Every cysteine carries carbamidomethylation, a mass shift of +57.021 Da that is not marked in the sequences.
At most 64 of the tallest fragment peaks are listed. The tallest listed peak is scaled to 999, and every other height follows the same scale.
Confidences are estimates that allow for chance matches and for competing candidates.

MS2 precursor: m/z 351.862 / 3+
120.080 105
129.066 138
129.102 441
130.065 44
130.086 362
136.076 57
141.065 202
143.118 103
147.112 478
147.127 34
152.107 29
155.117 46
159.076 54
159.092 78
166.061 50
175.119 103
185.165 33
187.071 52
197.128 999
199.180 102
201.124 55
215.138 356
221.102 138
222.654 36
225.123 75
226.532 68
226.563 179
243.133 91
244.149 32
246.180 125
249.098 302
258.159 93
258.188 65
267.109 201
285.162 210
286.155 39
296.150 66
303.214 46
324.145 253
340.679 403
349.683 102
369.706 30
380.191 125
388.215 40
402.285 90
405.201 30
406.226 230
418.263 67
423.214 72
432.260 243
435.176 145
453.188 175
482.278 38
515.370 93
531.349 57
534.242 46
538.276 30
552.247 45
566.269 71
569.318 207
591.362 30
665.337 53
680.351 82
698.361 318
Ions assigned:
y1-H2O	129.102
y1-NH3	130.086
y1	147.112
Imm-W	159.092
a2	215.138
b2-H2O	225.123
b2	243.133
y2	246.180
y4++	285.162
y5-H2O++	340.679
y5++	349.683
int(IEH)	380.191
y6++	406.226
int(HWV)	423.214
y3	432.260
int(EHW-H2O)	435.176
int(EHW)	453.188
int(IEHW)	566.269
y4	569.318
y5-H2O	680.351
y5	698.361
Best candidate: ELIEHWVK
How sure: very high, 99%
Competing matches: nothing close
Elemental formula: C50H76N12O13
Monoisotopic mass: 1052.5655 Da
Explained intensity: 50%
Cleavages seen: 6 of 7
From protein: Type I glutamate--ammonia ligase (glnA, A0ABX5QTI6)
Protein positions: 425-432
Protein's organism: Fervidobacterium changbaicum
Order not shown by the fragments: E1-L2

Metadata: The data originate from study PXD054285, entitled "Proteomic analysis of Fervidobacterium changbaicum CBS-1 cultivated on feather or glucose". In terms of species, the sample is from Fervidobacterium changbaicum. Proteins were subjected to digestion with trypsin. These spectra were measured on Orbitrap Exploris 480.